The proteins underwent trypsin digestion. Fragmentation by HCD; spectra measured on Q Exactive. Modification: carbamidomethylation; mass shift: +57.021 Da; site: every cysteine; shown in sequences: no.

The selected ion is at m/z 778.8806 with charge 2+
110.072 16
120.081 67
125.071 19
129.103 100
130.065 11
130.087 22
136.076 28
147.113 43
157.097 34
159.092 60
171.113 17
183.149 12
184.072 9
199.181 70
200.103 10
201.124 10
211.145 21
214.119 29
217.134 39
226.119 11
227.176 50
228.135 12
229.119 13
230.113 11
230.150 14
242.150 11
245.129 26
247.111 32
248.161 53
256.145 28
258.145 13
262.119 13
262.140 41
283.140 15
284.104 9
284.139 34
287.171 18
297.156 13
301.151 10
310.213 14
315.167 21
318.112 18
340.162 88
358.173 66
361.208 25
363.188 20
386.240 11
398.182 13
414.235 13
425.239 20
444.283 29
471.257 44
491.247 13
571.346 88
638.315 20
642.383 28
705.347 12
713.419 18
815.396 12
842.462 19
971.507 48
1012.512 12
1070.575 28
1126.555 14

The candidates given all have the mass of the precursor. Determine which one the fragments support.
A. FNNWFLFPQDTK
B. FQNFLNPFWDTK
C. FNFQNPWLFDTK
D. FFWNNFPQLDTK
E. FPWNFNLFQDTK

E, sequence FPWNFNLFQDTK.

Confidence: 99%
Peak labels:
y_1	147.113
y_2	248.161
y_3	363.188
y_4	491.247
y_5	638.315
y_8	1012.512
y_9	1126.555
y_11^2+	705.347
b_2	245.129
y_1-H2O	129.103
y_1-NH3	130.087
y_2-H2O	230.150
a_2	217.134
internal PWN	398.182
imm(F)	120.081
imm(W)	159.092